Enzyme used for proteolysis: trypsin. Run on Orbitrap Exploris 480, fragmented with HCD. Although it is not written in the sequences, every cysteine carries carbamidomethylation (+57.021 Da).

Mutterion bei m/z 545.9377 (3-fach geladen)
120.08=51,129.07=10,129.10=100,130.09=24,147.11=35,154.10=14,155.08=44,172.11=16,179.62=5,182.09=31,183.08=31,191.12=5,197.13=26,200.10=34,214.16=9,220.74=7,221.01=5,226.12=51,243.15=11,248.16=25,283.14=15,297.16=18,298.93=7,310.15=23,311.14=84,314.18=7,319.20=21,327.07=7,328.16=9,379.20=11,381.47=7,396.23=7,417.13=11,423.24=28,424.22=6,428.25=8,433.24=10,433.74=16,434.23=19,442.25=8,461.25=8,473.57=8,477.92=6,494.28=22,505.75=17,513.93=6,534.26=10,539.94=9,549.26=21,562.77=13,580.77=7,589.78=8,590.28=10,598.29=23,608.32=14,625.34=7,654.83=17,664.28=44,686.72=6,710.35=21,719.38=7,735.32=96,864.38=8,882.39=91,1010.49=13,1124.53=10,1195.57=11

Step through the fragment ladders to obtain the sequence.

For the precursor at m/z 545.9377 in charge state 3+, the neutral mass is 1634.791 Da.

y series, C-terminal residue first, counted from water plus a proton (19.018):
y1 147.11: +128.09 = K
y2 248.16: +101.05 = T
y3 319.20: +71.04 = A
y4 434.23: +115.03 = D
y5 549.26: +115.03 = D
y6 664.28: +115.02 = D
y7 735.32: +71.04 = A
y8 882.39: +147.07 = F
y9 1010.49: +128.10 = K
y10 1124.53: +114.04 = N
y11 1195.57: +71.04 = A
From the final y ion to the whole peptide (MH+): 440.23 = a gap of unknown composition

The b-ion series, read from the N-terminus, with a start of 1.007 (one proton):
b2 200.10: +199.09 = perhaps A + Q (order unknown)
b3 328.16: +128.06 = Q

b 328.16 plus y 1195.57 differs from the neutral mass plus two protons by 113.08 = L/I

Together the steps give <199.09>QLANKFADDDATK, with each open stretch written as its mass. Mass does not tell L from I, so L stands for either.

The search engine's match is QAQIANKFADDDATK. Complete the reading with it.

QA weighs 199.096, for the gap of 199.09.
Total: 1634.790 Da calculated, 1634.791 Da from the precursor.

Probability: 0.99
Fragment assignments: 120.08: imm F, 129.10: y1-H2O, 130.09: y1-NH3, 147.11: y1, 172.11: a2, 182.09: b2-H2O, 183.08: b2-NH3, 200.10: b2, 243.15: NK internal, 248.16: y2, 310.15: b3-H2O, 311.14: b3-NH3, 314.18: ANK internal, 319.20: y3, 328.16: b3, 417.13: ADDD internal, 423.24: b4-H2O, 424.22: b4-NH3, 434.23: y4, 442.25: b8-H2O 2+, 461.25: ANKF internal, 494.28: b5-H2O, 505.75: y9 2+, 539.94: precursor-H2O 3+, 549.26: y5, 562.77: y10 2+, 589.78: y11-NH3 2+, 590.28: y11-NH3 2+ iso1, 598.29: y11 2+, 608.32: b6-H2O, 654.83: y12 2+, 664.28: y6, 710.35: y13-NH3 2+, 735.32: y7, 864.38: y8-H2O, 882.39: y8, 1010.49: y9, 1124.53: y10, 1195.57: y11